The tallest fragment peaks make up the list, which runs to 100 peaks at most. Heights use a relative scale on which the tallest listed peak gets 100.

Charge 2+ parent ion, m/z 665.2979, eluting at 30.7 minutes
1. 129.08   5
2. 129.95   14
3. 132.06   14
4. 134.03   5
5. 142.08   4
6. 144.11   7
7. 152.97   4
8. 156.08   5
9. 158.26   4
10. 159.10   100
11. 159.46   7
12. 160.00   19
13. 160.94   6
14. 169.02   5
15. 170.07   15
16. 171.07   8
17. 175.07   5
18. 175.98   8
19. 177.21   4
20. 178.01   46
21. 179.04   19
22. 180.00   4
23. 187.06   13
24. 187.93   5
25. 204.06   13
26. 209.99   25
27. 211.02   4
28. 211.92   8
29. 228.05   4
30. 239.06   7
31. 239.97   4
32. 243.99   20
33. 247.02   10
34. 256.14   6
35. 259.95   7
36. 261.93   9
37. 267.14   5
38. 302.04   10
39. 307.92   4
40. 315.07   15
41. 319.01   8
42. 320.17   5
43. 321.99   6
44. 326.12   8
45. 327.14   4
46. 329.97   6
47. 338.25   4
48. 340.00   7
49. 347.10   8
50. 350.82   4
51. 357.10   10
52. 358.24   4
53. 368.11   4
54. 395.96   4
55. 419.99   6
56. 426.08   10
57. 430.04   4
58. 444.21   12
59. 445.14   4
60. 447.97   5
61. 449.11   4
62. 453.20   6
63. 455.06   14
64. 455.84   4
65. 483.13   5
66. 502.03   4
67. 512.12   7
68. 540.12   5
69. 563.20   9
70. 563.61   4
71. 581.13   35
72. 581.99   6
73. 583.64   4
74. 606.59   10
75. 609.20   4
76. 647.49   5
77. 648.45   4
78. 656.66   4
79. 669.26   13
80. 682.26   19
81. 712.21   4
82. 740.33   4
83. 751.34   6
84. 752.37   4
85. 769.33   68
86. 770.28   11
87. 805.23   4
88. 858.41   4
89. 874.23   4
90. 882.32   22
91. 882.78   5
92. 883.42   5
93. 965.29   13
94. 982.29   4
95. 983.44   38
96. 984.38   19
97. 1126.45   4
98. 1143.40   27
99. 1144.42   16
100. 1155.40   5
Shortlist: {"WC(cam)TISTHEAN(-nh3)K": "75%"}
Peaks accounted for: y1-H2O = 129.08; y1-NH3 = 129.95; y2 = 243.99; y3 = 315.07; a2 = 319.01; b2 = 347.10; a3 = 419.99; y4-H2O = 426.08; b3-H2O = 430.04; y4 = 444.21; y4 M+1 = 445.14; y5-H2O or y10-H2O^2 = 563.20; y5 = 581.13; y5 M+1 = 581.99; y6 = 682.26; y7-H2O = 751.34; y7-H2O M+1 = 752.37; y7 = 769.33; y7 M+1 = 770.28; y8 = 882.32; y9-H2O = 965.29; y9 = 983.44; y9 M+1 = 984.38; y10-NH3 = 1126.45; y10 = 1143.40; y10 M+1 = 1144.42; a10 = 1155.40

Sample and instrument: Peptides were produced with trypsin as the protease. Tandem mass spectra were obtained by HCD. Fragment masses are of low resolution, good to about 0.5 m/z.